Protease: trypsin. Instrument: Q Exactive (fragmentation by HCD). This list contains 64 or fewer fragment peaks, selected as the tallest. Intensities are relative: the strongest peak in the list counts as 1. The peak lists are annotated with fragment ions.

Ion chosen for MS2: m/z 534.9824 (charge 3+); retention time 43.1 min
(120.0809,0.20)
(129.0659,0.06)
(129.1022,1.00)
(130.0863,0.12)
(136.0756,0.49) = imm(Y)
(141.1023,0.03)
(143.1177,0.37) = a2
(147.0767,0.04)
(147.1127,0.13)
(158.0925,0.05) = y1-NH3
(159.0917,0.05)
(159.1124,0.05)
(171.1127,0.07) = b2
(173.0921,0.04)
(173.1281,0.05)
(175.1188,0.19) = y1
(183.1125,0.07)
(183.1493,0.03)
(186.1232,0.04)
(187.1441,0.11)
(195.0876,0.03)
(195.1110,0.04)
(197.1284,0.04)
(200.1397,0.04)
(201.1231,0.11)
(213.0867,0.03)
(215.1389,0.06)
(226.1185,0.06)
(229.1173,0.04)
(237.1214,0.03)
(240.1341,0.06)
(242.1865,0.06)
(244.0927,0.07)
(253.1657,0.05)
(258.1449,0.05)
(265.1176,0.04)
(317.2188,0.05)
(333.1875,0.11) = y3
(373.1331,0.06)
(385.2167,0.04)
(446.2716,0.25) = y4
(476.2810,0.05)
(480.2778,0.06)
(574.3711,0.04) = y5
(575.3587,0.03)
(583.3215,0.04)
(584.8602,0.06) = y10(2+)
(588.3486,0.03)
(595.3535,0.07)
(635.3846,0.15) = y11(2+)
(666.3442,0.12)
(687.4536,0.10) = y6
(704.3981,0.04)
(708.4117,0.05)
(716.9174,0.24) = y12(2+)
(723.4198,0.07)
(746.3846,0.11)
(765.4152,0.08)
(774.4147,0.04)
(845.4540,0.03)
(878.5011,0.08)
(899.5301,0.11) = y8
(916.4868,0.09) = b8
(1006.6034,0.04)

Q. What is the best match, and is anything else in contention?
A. GLYTLRPDLKITGR (confidence 99%)
Probably co-isolated: LDQELKLVGEYGLK, 3+, precursor 535.63. Ions: 147.1127 y1; 229.1173 b2; 317.2188 y3; 480.2778 y4; 666.3442 y6; 765.4152 y7; 878.5011 y8